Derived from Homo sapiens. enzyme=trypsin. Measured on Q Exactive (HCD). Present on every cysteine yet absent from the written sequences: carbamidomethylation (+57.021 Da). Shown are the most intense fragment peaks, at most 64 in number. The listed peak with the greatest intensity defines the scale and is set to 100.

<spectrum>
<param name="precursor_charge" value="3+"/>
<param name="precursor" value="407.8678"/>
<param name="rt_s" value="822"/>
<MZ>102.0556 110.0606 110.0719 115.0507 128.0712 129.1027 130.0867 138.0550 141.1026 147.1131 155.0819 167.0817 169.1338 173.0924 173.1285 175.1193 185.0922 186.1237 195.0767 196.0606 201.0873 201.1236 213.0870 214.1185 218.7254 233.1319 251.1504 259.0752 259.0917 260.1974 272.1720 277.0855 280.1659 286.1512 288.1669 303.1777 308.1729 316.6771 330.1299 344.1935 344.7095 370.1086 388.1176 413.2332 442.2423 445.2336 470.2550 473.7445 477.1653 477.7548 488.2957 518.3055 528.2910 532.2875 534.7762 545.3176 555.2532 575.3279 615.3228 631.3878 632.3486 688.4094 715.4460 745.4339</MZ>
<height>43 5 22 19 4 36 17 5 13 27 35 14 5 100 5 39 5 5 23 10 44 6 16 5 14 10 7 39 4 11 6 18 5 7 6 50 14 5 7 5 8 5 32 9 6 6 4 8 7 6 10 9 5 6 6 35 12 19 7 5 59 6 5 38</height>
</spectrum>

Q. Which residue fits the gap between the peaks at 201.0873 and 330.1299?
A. The two peaks differ by 129.0426; this matches glutamate (E), residue mass 129.0426.

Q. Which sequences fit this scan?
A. AEEM[Oxidation]LSK[GG]QR
Est. probability: 99%

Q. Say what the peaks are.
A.
mz,ion
102.0556,E immonium
173.0924,a2+
175.1193,y1+
201.0873,b2+
286.1512,y2-NH3+
303.1777,y2+
316.6771,y4++
330.1299,b3+
477.1653,b4+
528.2910,y3-NH3+
545.3176,y3+
615.3228,y4-NH3+
632.3486,y4+
745.4339,y5+

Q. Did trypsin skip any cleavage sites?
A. No missed cleavages.

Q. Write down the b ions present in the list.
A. b2, b3 and b4.